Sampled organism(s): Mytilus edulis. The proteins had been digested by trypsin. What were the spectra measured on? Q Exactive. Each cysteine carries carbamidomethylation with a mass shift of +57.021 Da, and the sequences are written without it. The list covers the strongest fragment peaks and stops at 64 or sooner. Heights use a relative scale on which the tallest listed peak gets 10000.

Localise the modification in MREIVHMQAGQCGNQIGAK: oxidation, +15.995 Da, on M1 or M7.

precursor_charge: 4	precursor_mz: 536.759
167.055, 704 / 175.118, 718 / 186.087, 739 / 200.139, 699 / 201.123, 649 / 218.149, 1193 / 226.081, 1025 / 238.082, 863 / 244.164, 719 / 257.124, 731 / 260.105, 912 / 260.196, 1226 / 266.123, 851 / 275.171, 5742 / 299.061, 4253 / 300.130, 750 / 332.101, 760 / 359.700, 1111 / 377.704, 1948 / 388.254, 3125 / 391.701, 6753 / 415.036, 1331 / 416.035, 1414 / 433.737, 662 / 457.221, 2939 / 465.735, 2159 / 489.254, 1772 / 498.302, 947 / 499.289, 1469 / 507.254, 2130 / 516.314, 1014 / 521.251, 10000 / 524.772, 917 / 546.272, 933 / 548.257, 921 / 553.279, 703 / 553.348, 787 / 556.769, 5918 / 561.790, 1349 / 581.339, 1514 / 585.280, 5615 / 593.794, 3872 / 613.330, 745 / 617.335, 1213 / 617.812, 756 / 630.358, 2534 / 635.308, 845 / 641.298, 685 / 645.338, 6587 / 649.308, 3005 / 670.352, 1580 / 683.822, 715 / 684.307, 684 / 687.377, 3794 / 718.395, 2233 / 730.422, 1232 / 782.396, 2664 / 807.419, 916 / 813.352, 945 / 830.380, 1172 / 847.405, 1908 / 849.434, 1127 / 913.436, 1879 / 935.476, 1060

The site is M1, that is, M(+15.99)REIVHMQAGQCGNQIGAK. Putting the modification on M1 matches b6++ at 391.701, b5 at 645.338 and b6 at 782.396; putting it on M7 does not.

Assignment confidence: high, 99%
Ion assignments:
- 186.087: internal-GQ
- 200.139: y2-H2O
- 201.123: y2-NH3
- 218.149: y2
- 257.124: internal-QAG
- 260.105: internal-MQ
- 275.171: y3
- 300.130: internal-GNQ
- 332.101: internal-CGN
- 388.254: y4
- 391.701: b6++
- 457.221: b7++
- 498.302: internal-REIV
- 499.289: y5-NH3
- 516.314: y5
- 521.251: b8++
- 546.272: b4
- 548.257: b9-NH3++
- 556.769: b9++
- 581.339: b5-CH4SO
- 585.280: b10++
- 613.330: y6-NH3
- 630.358: y6
- 645.338: b5
- 649.308: b11++
- 670.352: y7-NH3
- 687.377: y7
- 718.395: b6-CH4SO
- 782.396: b6
- 830.380: y8-NH3
- 847.405: y8
- 849.434: b7-CH4SO
- 913.436: b7